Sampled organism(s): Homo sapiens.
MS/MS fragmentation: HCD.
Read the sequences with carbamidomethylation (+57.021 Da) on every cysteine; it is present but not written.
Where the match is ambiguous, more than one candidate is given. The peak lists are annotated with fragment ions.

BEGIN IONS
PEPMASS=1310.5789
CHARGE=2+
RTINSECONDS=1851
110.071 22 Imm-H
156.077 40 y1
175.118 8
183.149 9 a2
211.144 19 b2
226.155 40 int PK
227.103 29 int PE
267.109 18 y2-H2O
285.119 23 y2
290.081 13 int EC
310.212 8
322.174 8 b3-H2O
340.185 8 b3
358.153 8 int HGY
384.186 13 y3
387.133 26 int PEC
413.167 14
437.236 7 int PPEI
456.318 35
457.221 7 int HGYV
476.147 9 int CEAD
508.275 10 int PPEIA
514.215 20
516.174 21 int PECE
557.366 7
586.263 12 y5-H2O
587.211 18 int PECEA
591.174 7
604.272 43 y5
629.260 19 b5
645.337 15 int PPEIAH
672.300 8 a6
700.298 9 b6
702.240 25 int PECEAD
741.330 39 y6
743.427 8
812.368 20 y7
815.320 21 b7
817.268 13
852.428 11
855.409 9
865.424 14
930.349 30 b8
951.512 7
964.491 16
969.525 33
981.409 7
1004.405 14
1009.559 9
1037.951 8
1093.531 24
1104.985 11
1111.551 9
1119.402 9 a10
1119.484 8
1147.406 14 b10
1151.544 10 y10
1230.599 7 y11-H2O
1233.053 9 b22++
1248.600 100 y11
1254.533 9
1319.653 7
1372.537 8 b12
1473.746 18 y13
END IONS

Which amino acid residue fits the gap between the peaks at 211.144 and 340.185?
The peaks are 129.041 apart, matching glutamate (E) with residue mass 129.043.

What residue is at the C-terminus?
Histidine, i.e. H.

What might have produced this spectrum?
* LPECEADDGCPKPPEIAHGYVEH	0.99